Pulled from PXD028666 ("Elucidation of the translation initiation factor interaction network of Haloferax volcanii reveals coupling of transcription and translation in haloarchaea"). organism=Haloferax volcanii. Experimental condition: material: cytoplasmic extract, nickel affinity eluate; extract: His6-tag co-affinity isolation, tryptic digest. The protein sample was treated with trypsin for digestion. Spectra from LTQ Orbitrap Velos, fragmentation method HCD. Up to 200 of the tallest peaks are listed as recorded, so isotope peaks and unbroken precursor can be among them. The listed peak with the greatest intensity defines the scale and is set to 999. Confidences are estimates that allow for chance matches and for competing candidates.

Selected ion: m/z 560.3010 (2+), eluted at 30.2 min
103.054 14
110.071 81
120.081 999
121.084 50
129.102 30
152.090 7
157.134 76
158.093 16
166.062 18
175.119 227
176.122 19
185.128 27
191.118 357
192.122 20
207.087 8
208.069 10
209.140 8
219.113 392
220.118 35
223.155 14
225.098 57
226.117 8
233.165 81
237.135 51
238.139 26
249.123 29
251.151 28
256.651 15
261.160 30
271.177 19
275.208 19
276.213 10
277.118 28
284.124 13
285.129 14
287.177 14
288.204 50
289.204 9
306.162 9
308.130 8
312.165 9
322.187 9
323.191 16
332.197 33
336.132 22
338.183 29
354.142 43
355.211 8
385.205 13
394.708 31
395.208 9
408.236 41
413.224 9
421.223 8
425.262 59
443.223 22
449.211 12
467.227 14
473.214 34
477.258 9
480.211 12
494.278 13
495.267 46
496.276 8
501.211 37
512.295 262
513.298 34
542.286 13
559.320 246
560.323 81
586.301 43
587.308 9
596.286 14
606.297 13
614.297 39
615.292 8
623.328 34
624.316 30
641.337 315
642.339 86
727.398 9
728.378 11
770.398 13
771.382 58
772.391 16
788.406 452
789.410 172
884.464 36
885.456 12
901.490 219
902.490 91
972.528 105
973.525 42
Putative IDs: {"FALFESHLR": "almost certain"}
PTMs: none
Molecular formula: C53H78N14O13
Calculated monoisotopic mass: 1118.5873 Da
Mass error: +0.2 ppm
Explained intensity: 84%
Bonds covered: 8 of 8
Annotated peaks: 110.071 imm(H); 120.081 imm(F); 121.084 imm(F) iso1; 157.134 int(AL-CO); 158.093 y1-NH3; 175.119 y1; 176.122 y1 iso1; 185.128 int(AL); 191.118 a2; 192.122 a2 iso1; 207.087 int(SH-H2O); 219.113 b2; 220.118 b2 iso1; 223.155 int(HL-CO); 225.098 int(SH); 233.165 int(LF-CO); 249.123 int(FE-CO); 251.151 int(HL); 256.651 y4++; 261.160 int(LF); 271.177 y2-NH3; 277.118 int(FE); 288.204 y2; 312.165 y5-H2O++; 332.197 b3; 336.132 int(ESH-H2O); 338.183 int(SHL); 354.142 int(ESH); 394.708 y6++; 395.208 y6++ iso1; 408.236 y3-NH3; 425.262 y3; 467.227 int(ESHL); 495.267 y4-NH3; 501.211 int(FESH); 512.295 y4; 513.298 y4 iso1; 623.328 y5-H2O; 624.316 y5-NH3; 641.337 y5; 642.339 y5 iso1; 770.398 y6-H2O; 771.382 y6-NH3; 772.391 y6-NH3 iso1; 788.406 y6; 789.410 y6 iso1; 884.464 y7-NH3; 901.490 y7; 902.490 y7 iso1; 972.528 y8; 973.525 y8 iso1